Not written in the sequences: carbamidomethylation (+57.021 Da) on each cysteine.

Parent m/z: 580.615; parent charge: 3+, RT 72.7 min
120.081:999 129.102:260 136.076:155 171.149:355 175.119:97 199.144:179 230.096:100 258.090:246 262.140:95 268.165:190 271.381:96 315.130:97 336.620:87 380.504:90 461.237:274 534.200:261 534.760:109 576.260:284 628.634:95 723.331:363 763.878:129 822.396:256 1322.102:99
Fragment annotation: y2 (262.140), y4 (461.237), y5 (576.260), y6 (723.331), y7 (822.396), b2 (199.144), y1-H2O (129.102), b3-H2O (268.165), a2 (171.149), int PC-CO (230.096), int PC (258.090), int DAQ (315.130), int PCFE (534.200), Imm-F (120.081)
Assignment: VVSVPCFEVFDAQDK
Certainty: highly likely
Modifications: only the fixed ones
Elemental formula: C78H118N18O25S
Matched intensity: 81%
Bonds covered: 6 of 14
Source protein: Transketolase (ASPBRDRAFT_194499, A0A1L9UPI5)
Residues: 585-599
Neutral mass: 1738.823 Da

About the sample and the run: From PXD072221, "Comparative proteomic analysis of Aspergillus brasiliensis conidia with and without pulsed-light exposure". organism=Aspergillus brasiliensis CBS 101740. The sample: strain: CBS 101740; material: conidia; treatment: untreated control; dose: 0 J/cm2. Cleaved with trypsin. Instrument for these spectra: Q Exactive HF.